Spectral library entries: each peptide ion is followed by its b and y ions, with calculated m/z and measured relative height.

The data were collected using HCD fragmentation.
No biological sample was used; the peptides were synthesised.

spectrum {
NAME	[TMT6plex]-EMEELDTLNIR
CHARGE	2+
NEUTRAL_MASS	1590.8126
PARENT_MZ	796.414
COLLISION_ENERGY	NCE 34
175.119:40 [y1]
288.203:7 [y2]
359.213:36 [b1]
402.246:4 [y3]
490.253:14 [b2]
515.330:4 [y4]
616.378:100 [y5]
619.296:19 [b3]
731.405:6 [y6]
748.339:27 [b4]
844.489:13 [y7]
861.423:13 [b5]
973.531:11 [y8]
976.449:66 [b6]
1077.497:15 [b7]
1102.574:9 [y9]
1190.581:6 [b8]
1233.614:17 [y10]
1304.624:10 [b9]
1417.708:6 [b10]
}

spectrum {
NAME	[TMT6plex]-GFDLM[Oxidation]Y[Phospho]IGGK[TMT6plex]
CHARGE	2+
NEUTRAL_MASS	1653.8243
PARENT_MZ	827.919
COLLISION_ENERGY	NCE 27
287.192:6 [b1]
376.276:30 [y1]
433.297:12 [y2]
434.260:14 [b2]
490.319:30 [y3]
549.287:100 [b3]
603.403:14 [y4]
662.371:14 [b4]
809.406:7 [b5]
846.432:11 [y5]
993.468:7 [y6]
1106.552:42 [y7]
1165.520:9 [b7]
1221.579:7 [y8]
}

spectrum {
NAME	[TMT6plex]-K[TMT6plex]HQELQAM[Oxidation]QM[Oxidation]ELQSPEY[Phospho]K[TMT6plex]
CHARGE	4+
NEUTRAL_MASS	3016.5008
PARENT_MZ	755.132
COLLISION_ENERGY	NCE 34
365.562:1 [b5³⁺]
374.678:3 [y3²⁺]
376.276:17 [y1]
408.248:3 [b6³⁺]
423.204:100 [y4²⁺]
426.776:2 [b3²⁺]
431.927:9 [b7³⁺]
466.720:19 [y5²⁺]
480.939:8 [b8³⁺]
491.298:5 [b4²⁺]
523.625:11 [b9³⁺]
547.840:9 [b5²⁺]
572.637:14 [b10³⁺]
587.428:4 [b1]
611.869:27 [b6²⁺]
615.651:7 [b11³⁺]
619.305:17 [y2]
647.388:32 [b7²⁺]
720.905:32 [b8²⁺]
724.487:2 [b2]
748.348:8 [y3]
784.935:23 [b9²⁺]
845.401:46 [y4]
858.452:7 [b10²⁺]
922.974:11 [b11²⁺]
932.433:19 [y5]
979.516:5 [b12²⁺]
981.588:2 [b4]
1094.672:1 [b5]
1173.575:1 [y7]
}

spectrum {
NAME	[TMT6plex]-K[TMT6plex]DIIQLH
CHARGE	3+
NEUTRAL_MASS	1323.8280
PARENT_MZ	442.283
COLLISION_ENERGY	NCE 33
156.077:86 [y1]
269.161:8 [y2]
294.218:1 [b1²⁺]
351.731:44 [b2²⁺]
408.273:35 [b3²⁺]
464.815:49 [b4²⁺]
528.845:100 [b5²⁺]
585.387:16 [b6²⁺]
702.455:1 [b2]
815.539:1 [b3]
928.623:2 [b4]
1056.682:1 [b5]
}

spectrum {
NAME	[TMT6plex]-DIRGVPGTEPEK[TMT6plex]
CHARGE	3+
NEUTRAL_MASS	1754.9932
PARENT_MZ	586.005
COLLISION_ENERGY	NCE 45
253.163:9 [y2²⁺]
301.689:18 [y3²⁺]
307.695:23 [b3²⁺]
336.206:17 [b4²⁺]
345.197:64 [b1]
376.276:76 [y1]
385.740:8 [b5²⁺]
434.266:6 [b6²⁺]
445.245:14 [y6²⁺]
458.281:15 [b2]
462.777:10 [b7²⁺]
493.771:2 [y7²⁺]
505.318:37 [y2]
513.301:9 [b8²⁺]
577.822:19 [b9²⁺]
602.371:100 [y3]
614.382:6 [b3]
671.404:5 [b4]
690.870:4 [b11²⁺]
706.409:29 [y11²⁺]
731.414:8 [y4]
770.472:7 [b5]
832.461:5 [y5]
889.483:6 [y6]
924.546:2 [b7]
986.536:10 [y7]
1025.594:2 [b8]
1154.637:5 [b9]
}